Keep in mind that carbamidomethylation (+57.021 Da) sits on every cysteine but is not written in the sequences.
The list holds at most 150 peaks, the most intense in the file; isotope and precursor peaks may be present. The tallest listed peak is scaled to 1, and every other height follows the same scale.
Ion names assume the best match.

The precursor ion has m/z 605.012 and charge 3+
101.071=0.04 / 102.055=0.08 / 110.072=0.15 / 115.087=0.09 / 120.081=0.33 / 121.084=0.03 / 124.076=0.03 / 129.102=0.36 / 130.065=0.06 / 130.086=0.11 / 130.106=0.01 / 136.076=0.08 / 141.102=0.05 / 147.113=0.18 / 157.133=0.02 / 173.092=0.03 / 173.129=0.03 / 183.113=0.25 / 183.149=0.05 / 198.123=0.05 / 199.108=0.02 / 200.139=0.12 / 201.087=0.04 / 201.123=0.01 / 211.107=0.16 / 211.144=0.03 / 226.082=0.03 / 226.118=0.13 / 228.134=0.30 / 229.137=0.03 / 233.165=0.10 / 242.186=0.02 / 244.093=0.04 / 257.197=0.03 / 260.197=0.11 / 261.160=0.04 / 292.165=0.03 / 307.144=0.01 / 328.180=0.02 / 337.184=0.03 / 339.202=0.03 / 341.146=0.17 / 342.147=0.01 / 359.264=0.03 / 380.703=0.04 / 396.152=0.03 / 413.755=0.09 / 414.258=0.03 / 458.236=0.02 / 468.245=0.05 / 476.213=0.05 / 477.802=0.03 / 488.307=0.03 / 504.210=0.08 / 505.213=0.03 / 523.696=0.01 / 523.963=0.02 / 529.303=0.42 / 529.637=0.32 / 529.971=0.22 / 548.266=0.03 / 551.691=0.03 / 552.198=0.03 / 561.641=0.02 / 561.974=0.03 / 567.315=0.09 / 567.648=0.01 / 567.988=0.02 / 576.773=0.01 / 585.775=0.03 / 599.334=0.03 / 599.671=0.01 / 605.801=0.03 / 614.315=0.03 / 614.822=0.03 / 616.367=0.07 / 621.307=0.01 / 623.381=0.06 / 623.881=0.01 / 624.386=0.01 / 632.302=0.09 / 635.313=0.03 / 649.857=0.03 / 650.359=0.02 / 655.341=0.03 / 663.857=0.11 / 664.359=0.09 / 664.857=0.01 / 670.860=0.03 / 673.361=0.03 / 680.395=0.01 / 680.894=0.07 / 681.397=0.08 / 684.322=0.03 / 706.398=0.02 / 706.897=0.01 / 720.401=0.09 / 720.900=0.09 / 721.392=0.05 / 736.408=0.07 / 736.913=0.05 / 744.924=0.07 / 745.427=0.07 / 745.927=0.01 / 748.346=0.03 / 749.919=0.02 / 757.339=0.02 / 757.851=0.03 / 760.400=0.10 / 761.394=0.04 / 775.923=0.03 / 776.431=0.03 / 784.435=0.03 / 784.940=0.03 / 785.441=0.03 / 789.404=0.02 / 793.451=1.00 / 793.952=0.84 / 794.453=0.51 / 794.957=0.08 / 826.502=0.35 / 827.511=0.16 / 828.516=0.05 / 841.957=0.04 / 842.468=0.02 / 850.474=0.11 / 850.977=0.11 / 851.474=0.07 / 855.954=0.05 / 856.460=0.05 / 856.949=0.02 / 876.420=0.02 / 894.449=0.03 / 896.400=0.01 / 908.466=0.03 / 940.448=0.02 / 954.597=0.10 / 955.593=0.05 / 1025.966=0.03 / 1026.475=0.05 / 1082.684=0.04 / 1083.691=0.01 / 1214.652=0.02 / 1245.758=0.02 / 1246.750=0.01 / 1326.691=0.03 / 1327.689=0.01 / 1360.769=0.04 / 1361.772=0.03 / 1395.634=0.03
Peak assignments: 147.113 = y1 +K; 260.197 = y2 +L; 359.264 = y3 +V; 488.307 = y4 +E; 616.367 = y5 +Q; 826.502 = y7 +PI; 413.755 = y7(2+); 954.597 = y8 +K; 477.802 = y8(2+); 1082.684 = y9 +K; 1245.758 = y10 +Y; 623.381 = y10(2+); 680.894 = y11(2+) +D; 744.924 = y12(2+) +Q; 793.451 = y13(2+) +P; 529.303 = y13(3+); 850.474 = y14(2+) +N; 567.315 = y14(3+); 228.134 = b2 +IN; 599.334 = b10(2+); 129.102 = y1-H2O; 130.086 = y1-NH3; 242.186 = y2-H2O; 736.408 = y12-NH3(2+); 841.957 = y14-NH3(2+); 211.107 = b2-NH3; 200.139 = a2; 183.149 = int. PI-CO; 198.123 = int. PQ-CO; 211.144 = int. PI; 226.118 = int. PQ; 244.093 = int. QD; 257.197 = int. KK; 292.165 = int. YK; 339.202 = int. PIQ; 341.146 = int. PQD; 468.245 = int. PIQE; 504.210 = int. PQDY; 632.302 = int. PQDYK; 680.395 = int. PIQEVL; 760.400 = int. PQDYKK; 101.071 = Q immonium; 102.055 = E immonium; 136.076 = Y immonium; 130.106 = y1-H2O+i; 229.137 = b2+i; 342.147 = int. PQD+i; 414.258 = y7(2+)+i; 505.213 = int. PQDY+i; 529.637 = y13(3+)+i; 529.971 = y13(3+)+2i; 567.648 = y14(3+)+i; 567.988 = y14(3+)+2i; 623.881 = y10(2+)+i; 624.386 = y10(2+)+2i; 681.397 = y11(2+)+i; 736.913 = y12-NH3(2+)+i; 745.427 = y12(2+)+i; 745.927 = y12(2+)+2i; 793.952 = y13(2+)+i; 794.453 = y13(2+)+2i; 794.957 = y13(2+)+3i; 827.511 = y7+i; 828.516 = y7+2i; 850.977 = y14(2+)+i; 851.474 = y14(2+)+2i; 955.593 = y8+i; 1083.691 = y9+i; 1246.750 = y10+i
Peptide candidates:
#1 INPQDYKKPIQEVLK (0.99)
Chemical formula: C83H137N21O24; Calculated mass: 1812.0145 Da; Backbone bonds with an ion: 13 of 14

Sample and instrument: Source organism: Homo sapiens. Sample details: method: Q Exactive, LC-MS/MS. Fragmentation was done with HCD.